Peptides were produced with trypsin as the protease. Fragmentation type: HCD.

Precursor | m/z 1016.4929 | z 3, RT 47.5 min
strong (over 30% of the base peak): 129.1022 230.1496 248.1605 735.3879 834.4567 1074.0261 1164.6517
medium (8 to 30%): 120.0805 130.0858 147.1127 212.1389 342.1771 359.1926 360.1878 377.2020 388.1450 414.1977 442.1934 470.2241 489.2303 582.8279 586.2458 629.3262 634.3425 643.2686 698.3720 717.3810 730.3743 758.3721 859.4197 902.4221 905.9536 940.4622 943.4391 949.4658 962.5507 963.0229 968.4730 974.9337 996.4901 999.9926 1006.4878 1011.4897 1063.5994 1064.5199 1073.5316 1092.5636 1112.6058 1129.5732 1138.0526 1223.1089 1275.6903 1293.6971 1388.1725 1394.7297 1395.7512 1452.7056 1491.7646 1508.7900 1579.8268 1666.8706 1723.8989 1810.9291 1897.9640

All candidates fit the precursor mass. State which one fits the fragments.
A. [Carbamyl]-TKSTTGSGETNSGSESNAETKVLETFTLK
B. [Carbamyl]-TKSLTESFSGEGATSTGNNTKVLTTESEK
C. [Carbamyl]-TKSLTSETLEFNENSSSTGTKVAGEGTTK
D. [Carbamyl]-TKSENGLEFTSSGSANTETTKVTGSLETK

[Carbamyl]-TKSENGLEFTSSGSANTETTKVTGSLETK, listed as D.

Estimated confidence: 99%
Fragment ions: 120.0805 [F immonium] | 129.1022 [y1-H2O] | 130.0858 [y1-NH3] | 147.1127 [y1] | 230.1496 [y2-H2O] | 248.1605 [y2] | 342.1771 [b3-H2O] | 359.1926 [y3-H2O] | 360.1878 [b3] | 377.2020 [y3] | 388.1450 [internal SENG] | 414.1977 [internal ENGL] | 489.2303 [b4] | 582.8279 [y11 2+] | 586.2458 [b5-NH3] | 634.3425 [y6] | 643.2686 [b6-NH3] | 717.3810 [y7-H2O] | 735.3879 [y7] | 834.4567 [y8] | 902.4221 [b8] | 905.9536 [y18 2+] | 940.4622 [y19-H2O 2+] | 949.4658 [y19 2+] | 962.5507 [y9] | 968.4730 [y28 3+] | 999.9926 [y20 2+] | 1063.5994 [y10] | 1064.5199 [y21-H2O 2+] | 1073.5316 [y21 2+] | 1074.0261 [y21 2+ iso1] | 1138.0526 [y22 2+] | 1164.6517 [y11] | 1223.1089 [y24 2+] | 1275.6903 [y12-H2O] | 1293.6971 [y12] | 1388.1725 [y27 2+] | 1394.7297 [y13] | 1491.7646 [y14-NH3] | 1508.7900 [y14] | 1579.8268 [y15] | 1666.8706 [y16] | 1723.8989 [y17] | 1810.9291 [y18] | 1897.9640 [y19]